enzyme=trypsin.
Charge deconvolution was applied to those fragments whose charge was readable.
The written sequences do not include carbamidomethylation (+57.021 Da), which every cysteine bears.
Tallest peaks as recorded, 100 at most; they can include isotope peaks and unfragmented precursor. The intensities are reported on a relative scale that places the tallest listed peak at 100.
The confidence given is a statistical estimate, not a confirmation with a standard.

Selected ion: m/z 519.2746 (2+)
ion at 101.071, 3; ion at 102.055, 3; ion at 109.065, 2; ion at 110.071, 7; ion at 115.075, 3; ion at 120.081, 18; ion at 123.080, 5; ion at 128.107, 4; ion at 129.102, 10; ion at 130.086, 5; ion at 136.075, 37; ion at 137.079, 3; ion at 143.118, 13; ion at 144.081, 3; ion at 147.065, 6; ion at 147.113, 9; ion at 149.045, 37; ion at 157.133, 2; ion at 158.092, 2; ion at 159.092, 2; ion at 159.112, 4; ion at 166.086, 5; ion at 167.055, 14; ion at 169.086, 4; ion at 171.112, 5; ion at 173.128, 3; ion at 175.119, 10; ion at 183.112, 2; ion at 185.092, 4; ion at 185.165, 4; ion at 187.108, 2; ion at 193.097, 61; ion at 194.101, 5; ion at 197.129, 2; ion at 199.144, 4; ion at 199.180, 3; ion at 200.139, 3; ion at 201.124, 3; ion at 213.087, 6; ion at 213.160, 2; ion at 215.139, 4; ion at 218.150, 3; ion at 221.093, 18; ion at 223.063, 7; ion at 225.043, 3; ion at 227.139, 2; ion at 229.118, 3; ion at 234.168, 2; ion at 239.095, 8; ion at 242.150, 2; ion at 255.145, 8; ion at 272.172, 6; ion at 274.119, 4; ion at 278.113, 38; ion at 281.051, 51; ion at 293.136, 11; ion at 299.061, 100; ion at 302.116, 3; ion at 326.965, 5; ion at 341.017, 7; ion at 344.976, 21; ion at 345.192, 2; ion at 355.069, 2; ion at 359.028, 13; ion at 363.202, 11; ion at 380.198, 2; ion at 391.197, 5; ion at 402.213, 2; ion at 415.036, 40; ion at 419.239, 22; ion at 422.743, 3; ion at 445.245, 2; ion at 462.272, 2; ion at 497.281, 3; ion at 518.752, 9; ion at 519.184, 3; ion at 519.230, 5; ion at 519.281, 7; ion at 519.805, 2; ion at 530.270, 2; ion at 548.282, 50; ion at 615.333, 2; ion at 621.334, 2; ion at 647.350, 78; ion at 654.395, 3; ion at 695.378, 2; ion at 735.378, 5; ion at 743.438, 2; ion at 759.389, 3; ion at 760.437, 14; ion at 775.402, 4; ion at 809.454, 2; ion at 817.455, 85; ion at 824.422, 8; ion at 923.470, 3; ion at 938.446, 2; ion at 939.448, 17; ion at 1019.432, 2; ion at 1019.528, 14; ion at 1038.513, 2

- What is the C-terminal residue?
  R, arginine.

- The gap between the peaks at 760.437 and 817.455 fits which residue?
  A gap of 57.018 fits glycine (G), residue mass 57.021.

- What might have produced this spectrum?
  1) GYGLVEFPR [0.99]

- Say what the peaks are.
  y7+ 817.455; y5+ 647.350; a2+ 193.097; y4+ 548.282; b3+ 278.113; imm Y 136.075; y3+ 419.239; imm F 120.081; b2+ 221.093; y6+ 760.437; int(GL-CO) 143.118; a4+ 363.202; y1+ 175.119; y2-NH3+ 255.145; y2+ 272.172; int(GL) 171.112; b4+ 391.197; a2+ isotope 194.101; int(LV-CO) 185.165; int(VE) 229.118; int(VE-CO) 201.124; imm E 102.055; imm Y isotope 137.079; y3-NH3+ 402.213; y4-H2O+ 530.270; y1-NH3+ 158.092; int(LV) 213.160

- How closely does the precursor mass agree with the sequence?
  Taking 519.2744 as the calculated m/z, the error equals +0.4 ppm.

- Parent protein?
  Uncharacterized protein LOC104233545 isoform X1 (LOC104233545, A0A1U7XE76, Nicotiana sylvestris), residues 352 to 360 (other genes whose proteins hold it: 1).

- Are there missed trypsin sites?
  No missed cleavages.